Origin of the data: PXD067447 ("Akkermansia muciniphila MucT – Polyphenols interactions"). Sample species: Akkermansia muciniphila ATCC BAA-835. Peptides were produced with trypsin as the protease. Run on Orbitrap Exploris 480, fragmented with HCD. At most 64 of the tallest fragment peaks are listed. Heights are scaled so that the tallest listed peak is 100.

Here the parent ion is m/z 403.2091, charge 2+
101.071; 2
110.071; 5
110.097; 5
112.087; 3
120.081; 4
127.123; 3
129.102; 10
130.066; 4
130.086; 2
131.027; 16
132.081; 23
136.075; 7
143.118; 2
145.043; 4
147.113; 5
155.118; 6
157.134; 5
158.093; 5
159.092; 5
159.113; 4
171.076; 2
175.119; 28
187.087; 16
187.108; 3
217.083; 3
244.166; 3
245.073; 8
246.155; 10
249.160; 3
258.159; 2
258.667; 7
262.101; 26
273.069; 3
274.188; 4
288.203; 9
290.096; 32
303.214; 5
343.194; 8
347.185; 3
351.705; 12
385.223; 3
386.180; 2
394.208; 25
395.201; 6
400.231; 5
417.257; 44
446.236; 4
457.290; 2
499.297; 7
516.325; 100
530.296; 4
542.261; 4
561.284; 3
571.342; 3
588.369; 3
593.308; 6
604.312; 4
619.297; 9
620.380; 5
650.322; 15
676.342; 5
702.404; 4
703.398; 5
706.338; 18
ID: VSSEDIR
Posterior probability: 90%
Molecular formula: C32H56N10O14; Calculated mass: 804.3977 Da; Mass error: +7.3 ppm; Cleavages seen: 4 of 6; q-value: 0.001; Source protein: Xylose isomerase domain protein TIM barrel (Amuc_0254, B2UME8); Residues: 290-296; Taxon: Akkermansia muciniphila; Measured neutral mass: 804.404 Da; Order taken from the database: S3-D5
Ion assignments: y1 = 175.119, y2 = 288.203, y6 = 706.338, b2 = 187.108, y1-NH3 = 158.093, y3-H2O = 385.223, a2 = 159.113, imm R-NH3 = 112.087